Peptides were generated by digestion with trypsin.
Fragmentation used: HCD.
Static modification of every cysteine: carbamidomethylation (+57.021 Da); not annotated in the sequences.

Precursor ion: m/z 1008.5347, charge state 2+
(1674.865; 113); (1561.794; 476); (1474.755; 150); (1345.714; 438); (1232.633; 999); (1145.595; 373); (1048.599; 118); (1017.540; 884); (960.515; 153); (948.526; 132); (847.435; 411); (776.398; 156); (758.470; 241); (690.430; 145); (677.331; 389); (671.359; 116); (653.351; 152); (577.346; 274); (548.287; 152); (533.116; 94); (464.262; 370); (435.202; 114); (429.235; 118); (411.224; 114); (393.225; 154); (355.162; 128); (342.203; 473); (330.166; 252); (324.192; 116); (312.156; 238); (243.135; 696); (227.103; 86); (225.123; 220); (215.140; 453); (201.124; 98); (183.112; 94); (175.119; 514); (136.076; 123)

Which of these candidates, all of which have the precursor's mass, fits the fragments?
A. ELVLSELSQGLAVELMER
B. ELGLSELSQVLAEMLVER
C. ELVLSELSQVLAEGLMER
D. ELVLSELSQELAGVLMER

(A)
The number of matched b and y ions is 17 for A, 5 for B, 13 for C and 13 for D.

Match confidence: 99%
What each peak is: 1232.633 (y11) | 1017.540 (y9) | 243.135 (b2) | 175.119 (y1) | 1561.794 (y14) | 342.203 (b3) | 215.140 (a2) | 1345.714 (y12) | 847.435 (y7) | 677.331 (y5) | 1145.595 (y10) | 330.166 (int(LSE)) | 312.156 (int(LSE-18)) | 225.123 (b2-18) | 776.398 (y6) | 960.515 (y8) | 548.287 (y4) | 653.351 (b6-18) | 1474.755 (y13) | 429.235 (int(VLSE)) | 671.359 (b6) | 324.192 (b3-18) | 435.202 (y3) | 1674.865 (y15) | 201.124 (int(LS)) | 183.112 (int(LS-18))